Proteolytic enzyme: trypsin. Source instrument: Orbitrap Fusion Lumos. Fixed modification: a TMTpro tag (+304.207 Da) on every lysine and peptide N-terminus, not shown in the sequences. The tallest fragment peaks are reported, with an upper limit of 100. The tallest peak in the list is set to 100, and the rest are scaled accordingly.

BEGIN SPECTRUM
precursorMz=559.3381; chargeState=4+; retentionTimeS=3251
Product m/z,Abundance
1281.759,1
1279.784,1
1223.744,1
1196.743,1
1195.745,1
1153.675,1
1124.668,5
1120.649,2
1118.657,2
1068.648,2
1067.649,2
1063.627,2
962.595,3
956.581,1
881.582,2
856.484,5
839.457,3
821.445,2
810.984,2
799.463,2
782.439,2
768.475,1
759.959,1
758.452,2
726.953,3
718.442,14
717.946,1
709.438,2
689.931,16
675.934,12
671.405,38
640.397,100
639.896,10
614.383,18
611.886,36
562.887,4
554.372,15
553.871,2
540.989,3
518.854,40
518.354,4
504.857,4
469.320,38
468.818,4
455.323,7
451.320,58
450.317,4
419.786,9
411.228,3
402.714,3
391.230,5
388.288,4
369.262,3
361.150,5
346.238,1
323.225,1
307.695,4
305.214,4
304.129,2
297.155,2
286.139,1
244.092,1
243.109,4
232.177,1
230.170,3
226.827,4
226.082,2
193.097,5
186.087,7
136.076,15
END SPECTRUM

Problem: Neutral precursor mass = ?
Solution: 2233.323 Da, from (m/z − 1.00728) × 4.

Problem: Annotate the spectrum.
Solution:
- y1 +K, 451.320
- y2 +Y, 614.383
- y2 2+, 307.695
- y3 +G, 671.405
- y4 +Q, 799.463
- y5 +G, 856.484
- b1 2+ +K, 369.262
- b2 2+ +T, 419.786
- b3 2+ +V, 469.320
- b4 2+ +V, 518.854
- b5 2+ +A, 554.372
- b6 2+ +D, 611.886
- b7 +G, 1279.784
- b7 2+, 640.397
- b8 2+ +V, 689.931
- b9 2+ +G, 718.442
- b11 2+ +QG, 810.984
- y4-NH3, 782.439
- y5-NH3, 839.457
- b9-H2O 2+, 709.438
- internal GQ, 186.087
- internal GQG, 243.109
- internal ADG, 244.092
- internal VAD, 286.139
- imm(Y), 136.076
- intact tag, 305.214

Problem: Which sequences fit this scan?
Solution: {"KTVVADGVGQGYK": "confident, 99%"}